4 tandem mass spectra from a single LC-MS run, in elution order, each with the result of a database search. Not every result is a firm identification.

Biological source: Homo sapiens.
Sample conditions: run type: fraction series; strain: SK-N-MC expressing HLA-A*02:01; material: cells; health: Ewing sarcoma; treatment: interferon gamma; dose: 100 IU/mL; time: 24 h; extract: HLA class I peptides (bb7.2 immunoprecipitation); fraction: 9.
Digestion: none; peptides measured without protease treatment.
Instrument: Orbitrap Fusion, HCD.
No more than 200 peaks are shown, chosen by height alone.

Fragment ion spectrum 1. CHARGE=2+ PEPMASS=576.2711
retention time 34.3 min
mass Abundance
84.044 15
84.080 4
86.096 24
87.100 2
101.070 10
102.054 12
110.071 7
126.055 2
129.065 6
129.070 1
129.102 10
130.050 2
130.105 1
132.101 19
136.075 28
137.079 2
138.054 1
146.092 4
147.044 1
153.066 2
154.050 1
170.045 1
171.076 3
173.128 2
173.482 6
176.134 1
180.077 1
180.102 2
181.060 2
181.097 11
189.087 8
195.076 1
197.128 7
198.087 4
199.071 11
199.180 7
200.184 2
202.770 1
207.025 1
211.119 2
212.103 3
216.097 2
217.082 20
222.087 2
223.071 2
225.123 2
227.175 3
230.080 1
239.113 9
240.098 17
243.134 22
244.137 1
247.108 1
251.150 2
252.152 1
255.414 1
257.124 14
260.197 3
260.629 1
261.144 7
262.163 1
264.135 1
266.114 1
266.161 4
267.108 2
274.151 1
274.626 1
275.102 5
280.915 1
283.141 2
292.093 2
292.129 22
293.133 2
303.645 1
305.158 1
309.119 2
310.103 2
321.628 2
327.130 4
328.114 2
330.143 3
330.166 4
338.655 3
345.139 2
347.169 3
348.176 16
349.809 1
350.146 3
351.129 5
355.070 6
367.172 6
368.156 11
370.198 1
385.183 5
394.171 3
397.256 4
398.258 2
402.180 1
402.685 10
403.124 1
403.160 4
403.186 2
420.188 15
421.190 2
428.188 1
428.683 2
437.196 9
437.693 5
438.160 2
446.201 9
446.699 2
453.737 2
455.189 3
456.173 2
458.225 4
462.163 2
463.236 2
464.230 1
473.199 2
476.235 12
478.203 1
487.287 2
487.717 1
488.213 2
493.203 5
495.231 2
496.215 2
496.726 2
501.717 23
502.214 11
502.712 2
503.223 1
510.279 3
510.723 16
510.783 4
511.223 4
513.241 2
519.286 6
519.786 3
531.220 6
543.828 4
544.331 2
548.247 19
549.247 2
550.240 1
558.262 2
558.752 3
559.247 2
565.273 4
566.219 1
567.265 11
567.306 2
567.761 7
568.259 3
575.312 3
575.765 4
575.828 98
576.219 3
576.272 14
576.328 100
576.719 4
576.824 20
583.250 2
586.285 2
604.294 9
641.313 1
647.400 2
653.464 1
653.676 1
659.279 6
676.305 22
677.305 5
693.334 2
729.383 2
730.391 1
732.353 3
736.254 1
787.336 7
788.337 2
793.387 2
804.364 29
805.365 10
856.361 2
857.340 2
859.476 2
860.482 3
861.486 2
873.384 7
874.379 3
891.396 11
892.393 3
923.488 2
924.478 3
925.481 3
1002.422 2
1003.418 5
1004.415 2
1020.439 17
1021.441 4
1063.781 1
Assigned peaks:
* 804.364 = b6
* 136.075 = imm(Y)
* 86.096 = imm(L/I)
* 292.129 = b2
* 243.134 = y2-H2O
* 676.305 = b5
* 217.082 = int(SE)
* 132.101 = y1
* 548.247 = b4
* 1020.439 = b8
* 348.176 = y3
* 420.188 = b3
* 84.044 = imm(E-H2O)
* 257.124 = int(QQ)
* 576.272 = precursor 2+
* 476.235 = y4
* 102.054 = imm(E)
* 199.071 = int(SE-H2O)
* 567.265 = precursor-H2O 2+
* 891.396 = b7
* 101.070 = imm(Q)
* 805.365 = b6 13C
* 604.294 = y5
* 189.087 = int(SE-CO)
* 787.336 = b6-NH3
* 261.144 = y2
* 567.761 = precursor-H2O 2+ 13C
* 873.384 = b7-H2O
* 531.220 = b4-NH3
* 659.279 = b5-NH3
* 275.102 = b2-NH3
* 677.305 = b5 13C
* 385.183 = int(QQQ)
* 1003.418 = b8-NH3
* 1021.441 = b8 13C
* 403.160 = b3-NH3
* 198.087 = int(QS-H2O)
* 327.130 = int(QSE-H2O)
* 330.166 = y3-H2O
* 458.225 = y4-H2O
* 892.393 = b7 13C
* 732.353 = y6
* 568.259 = precursor-H2O 2+ 13C2
* 216.097 = int(QS)
* 345.139 = int(QSE)
* 549.247 = b4 13C
* 586.285 = y5-H2O
* 87.100 = imm(L/I) 13C
* 293.133 = b2 13C
* 421.190 = b3 13C
* 513.241 = int(QQQQ)
* 1004.415 = b8-NH3 13C
* 137.079 = imm(Y) 13C
* 1002.422 = b8-H2O
* 788.337 = b6-NH3 13C
* 473.199 = int(QQSE)
* 402.180 = b3-H2O
* 244.137 = y2-H2O 13C
* 264.135 = a2
Plausible peptides:
1) YQQQQQSEL: secure
Formula: C48H74N14O19
Bond coverage: 7 of 8
Source protein: Myc proto-oncogene protein (MYC, P01106)
Order taken from the database: Y1-Q2

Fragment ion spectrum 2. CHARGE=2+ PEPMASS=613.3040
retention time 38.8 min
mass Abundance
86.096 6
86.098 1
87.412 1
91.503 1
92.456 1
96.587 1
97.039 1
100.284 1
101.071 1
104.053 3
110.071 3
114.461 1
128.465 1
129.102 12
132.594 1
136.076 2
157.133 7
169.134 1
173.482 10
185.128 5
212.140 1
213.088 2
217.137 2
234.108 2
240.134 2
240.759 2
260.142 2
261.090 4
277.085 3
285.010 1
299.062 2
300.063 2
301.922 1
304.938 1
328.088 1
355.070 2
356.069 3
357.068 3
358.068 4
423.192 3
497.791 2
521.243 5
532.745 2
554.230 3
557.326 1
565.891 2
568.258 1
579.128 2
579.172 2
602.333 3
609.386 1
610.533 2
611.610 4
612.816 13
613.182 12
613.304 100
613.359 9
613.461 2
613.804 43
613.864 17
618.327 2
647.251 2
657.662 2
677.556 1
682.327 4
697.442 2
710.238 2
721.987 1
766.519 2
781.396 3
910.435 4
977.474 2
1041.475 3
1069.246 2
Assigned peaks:
* 613.304 = precursor 2+
* 613.804 = precursor 2+ 13C
* 157.133 = a2
* 86.096 = imm(L/I)
* 185.128 = b2
* 521.243 = y8 2+
* 682.327 = y5
* 910.435 = y7
* 277.085 = y2-H2O
* 1041.475 = y8
* 781.396 = y6
* 104.053 = imm(M)
* 554.230 = y4
* 423.192 = y3
* 977.474 = y8-CH4SO
* 618.327 = y5-CH4SO
Plausible peptides:
1) ALMEVKMKEM[Oxidation]: favoured
2) ALMEVKM[Oxidation]KEM: outside chance
Same sequence; the site is what is uncertain.
Source protein: THAP domain-containing protein 11 (THAP11, Q96EK4)

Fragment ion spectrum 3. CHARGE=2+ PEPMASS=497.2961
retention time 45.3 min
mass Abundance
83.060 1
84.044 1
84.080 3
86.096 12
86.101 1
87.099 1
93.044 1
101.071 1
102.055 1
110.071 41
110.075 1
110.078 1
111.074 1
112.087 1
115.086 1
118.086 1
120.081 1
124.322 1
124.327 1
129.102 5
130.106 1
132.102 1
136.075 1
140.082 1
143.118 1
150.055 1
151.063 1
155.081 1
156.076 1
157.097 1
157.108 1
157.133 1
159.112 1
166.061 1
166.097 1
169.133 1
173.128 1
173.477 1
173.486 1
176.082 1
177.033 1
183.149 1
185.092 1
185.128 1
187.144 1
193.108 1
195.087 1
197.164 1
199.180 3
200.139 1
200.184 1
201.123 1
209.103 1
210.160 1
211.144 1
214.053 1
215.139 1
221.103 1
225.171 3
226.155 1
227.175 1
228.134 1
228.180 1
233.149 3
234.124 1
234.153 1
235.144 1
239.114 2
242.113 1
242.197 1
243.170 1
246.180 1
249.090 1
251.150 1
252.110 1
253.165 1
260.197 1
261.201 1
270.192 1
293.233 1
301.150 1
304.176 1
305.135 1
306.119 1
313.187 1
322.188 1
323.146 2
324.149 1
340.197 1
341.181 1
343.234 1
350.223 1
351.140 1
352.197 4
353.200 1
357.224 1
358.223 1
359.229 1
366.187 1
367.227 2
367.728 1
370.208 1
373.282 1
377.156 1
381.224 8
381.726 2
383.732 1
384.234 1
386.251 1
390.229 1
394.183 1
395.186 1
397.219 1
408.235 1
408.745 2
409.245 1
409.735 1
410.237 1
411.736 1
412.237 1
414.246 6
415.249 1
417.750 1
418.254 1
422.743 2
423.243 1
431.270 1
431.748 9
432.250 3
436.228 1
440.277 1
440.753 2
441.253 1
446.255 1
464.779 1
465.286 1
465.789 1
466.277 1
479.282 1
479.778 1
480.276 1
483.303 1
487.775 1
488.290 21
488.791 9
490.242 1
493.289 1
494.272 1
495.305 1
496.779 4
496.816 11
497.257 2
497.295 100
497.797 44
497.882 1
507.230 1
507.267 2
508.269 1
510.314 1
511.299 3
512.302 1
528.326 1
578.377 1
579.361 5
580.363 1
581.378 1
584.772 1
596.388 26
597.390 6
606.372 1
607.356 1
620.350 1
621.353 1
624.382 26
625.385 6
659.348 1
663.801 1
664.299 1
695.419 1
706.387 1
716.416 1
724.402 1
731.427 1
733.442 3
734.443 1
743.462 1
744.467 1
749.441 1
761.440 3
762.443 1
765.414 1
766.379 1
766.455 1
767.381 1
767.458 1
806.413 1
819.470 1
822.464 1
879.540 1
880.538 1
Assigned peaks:
* 497.295 = precursor 2+
* 497.797 = precursor 2+ 13C
* 110.071 = imm(H)
* 596.388 = a6
* 624.382 = b6
* 488.290 = precursor-H2O 2+
* 86.096 = imm(L/I)
* 431.748 = b8 2+
* 488.791 = precursor-H2O 2+ 13C
* 381.224 = b7 2+
* 597.390 = a6 13C
* 625.385 = b6 13C
* 414.246 = b4
* 352.197 = y3-H2O
* 761.440 = b7
* 432.250 = b8 2+ 13C
* 233.149 = y2
* 733.442 = a7
* 511.299 = b5
* 239.114 = int(HT)
* 381.726 = b7 2+ 13C
* 422.743 = b8-H2O 2+
* 370.208 = y3
* 132.102 = y1
* 111.074 = imm(H) 13C
* 494.272 = b5-NH3
* 112.087 = imm(R-NH3)
* 465.286 = y4-H2O
* 762.443 = b7 13C
* 607.356 = b6-NH3
* 734.443 = a7 13C
* 397.219 = b4-NH3
* 183.149 = int(PL-CO)
* 415.249 = b4 13C
* 386.251 = a4
* 215.139 = y2-H2O
* 87.099 = imm(L/I) 13C
* 253.165 = b2-NH3
* 423.243 = b8-H2O 2+ 13C
* 357.224 = b3
* 353.200 = y3-H2O 13C
* 221.103 = int(HT-H2O)
* 251.150 = int(LH)
* 173.128 = int(LS-CO)
* 819.470 = y8-H2O
* 512.302 = b5 13C
* 493.289 = b5-H2O
* 234.153 = y2 13C
* 242.197 = a2
* 270.192 = b2
* 242.113 = int(SGP)
* 340.197 = b3-NH3
* 211.144 = int(PL)
* 706.387 = y7-H2O
* 724.402 = y7
* 155.081 = int(GP)
* 201.123 = int(LS)
* 483.303 = a5
* 606.372 = b6-H2O
Plausible peptides:
1) RLSGPLHTL: secure
Formula: C44H76N14O12
Bond coverage: 7 of 8
Source protein: Kinesin-like protein KIF18B (KIF18B, Q86Y91)
Order taken from the database: R1-L2
Probable co-eluting peptide: ILANHAIKL, charge 2, m/z 496.82; its peaks: b2 227.175, y2 260.197, y3 373.282, y5 581.378, b6 620.350, y6 695.419, y7 766.455, y8 879.540

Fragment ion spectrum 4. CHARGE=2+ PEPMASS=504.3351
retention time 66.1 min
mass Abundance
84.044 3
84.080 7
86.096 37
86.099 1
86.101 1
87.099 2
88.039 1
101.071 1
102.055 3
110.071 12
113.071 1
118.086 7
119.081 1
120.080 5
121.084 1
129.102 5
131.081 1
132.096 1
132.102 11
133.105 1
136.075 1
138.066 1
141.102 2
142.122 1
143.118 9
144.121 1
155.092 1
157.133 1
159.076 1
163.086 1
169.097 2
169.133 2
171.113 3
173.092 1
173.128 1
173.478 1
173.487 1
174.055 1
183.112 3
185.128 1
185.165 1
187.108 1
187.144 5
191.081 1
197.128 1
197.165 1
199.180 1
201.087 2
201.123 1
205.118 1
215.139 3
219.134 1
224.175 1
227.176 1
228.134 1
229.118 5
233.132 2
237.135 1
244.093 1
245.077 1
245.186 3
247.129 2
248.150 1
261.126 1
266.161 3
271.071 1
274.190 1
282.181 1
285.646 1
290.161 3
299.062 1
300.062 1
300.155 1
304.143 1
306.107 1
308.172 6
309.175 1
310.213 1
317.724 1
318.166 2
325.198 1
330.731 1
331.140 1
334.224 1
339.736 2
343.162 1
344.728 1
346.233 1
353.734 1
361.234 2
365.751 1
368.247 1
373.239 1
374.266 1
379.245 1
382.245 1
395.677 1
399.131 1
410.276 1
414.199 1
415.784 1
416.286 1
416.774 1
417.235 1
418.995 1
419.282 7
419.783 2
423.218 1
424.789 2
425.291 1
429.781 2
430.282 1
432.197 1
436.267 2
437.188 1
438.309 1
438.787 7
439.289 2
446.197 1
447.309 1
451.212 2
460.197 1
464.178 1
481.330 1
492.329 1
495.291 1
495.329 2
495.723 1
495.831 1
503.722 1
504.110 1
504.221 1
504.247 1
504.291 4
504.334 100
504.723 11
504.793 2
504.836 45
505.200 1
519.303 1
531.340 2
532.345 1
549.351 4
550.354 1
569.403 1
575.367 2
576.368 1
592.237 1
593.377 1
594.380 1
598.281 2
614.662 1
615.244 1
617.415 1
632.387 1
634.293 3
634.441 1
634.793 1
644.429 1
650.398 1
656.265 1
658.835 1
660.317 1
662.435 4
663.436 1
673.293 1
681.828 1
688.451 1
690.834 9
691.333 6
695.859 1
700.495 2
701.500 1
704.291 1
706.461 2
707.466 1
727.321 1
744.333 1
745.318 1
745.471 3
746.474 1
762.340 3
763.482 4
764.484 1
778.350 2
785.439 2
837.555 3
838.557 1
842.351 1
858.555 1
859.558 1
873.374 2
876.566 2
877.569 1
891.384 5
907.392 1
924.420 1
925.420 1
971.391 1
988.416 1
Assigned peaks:
* 504.334 = precursor 2+
* 504.836 = precursor 2+ 13C
* 86.096 = imm(L/I)
* 110.071 = imm(H)
* 132.102 = y1
* 143.118 = a2
* 419.282 = y7 2+
* 84.080 = imm(K-NH3)
* 438.787 = b8 2+
* 308.172 = b3
* 187.144 = int(LT-CO)
* 662.435 = b6
* 549.351 = b5
* 763.482 = b7
* 266.161 = int(HK)
* 245.186 = y2
* 745.471 = b7-H2O
* 215.139 = int(LT)
* 290.161 = b3-H2O
* 837.555 = y7
* 171.113 = b2
* 876.566 = b8
* 419.783 = y7 2+ 13C
* 436.267 = b4
* 700.495 = y6
* 439.289 = b8 2+ 13C
* 87.099 = imm(L/I) 13C
* 531.340 = b5-H2O
* 495.329 = precursor-H2O 2+
* 429.781 = b8-H2O 2+
* 858.555 = b8-H2O
* 373.239 = b7-H2O 2+
* 492.329 = int(HKLL)
* 764.484 = b7 13C
* 379.245 = int(HKL)
* 346.233 = y3
* 877.569 = b8 13C
* 382.245 = b7 2+
* 663.436 = b6 13C
* 197.128 = int(LT-H2O)
* 838.557 = y7 13C
* 701.500 = y6 13C
* 430.282 = b8-H2O 2+ 13C
* 237.135 = int(VH)
* 495.831 = precursor-H2O 2+ 13C
* 550.354 = b5 13C
* 227.176 = y2-H2O
* 410.276 = y7-H2O 2+
* 746.474 = b7-H2O 13C
* 309.175 = b3 13C
* 133.105 = y1 13C
* 859.558 = b8-H2O 13C
* 532.345 = b5-H2O 13C
* 634.441 = a6
* 644.429 = b6-H2O
* 144.121 = a2 13C
Plausible peptides:
1) AVHKLLTLI: secure
Formula: C48H86N12O11
Bond coverage: 7 of 8
Source protein: DNA mismatch repair protein Msh6 (MSH6, P52701)
Order taken from the database: A1-V2
Probable co-eluting peptide: RM[Oxidation]FFEDEKPALL, charge 3, m/z 504.59; its peaks: b2 304.143, b3 451.212, b4 598.281, b5 727.321, y7 785.439, b6 842.351, b7 971.391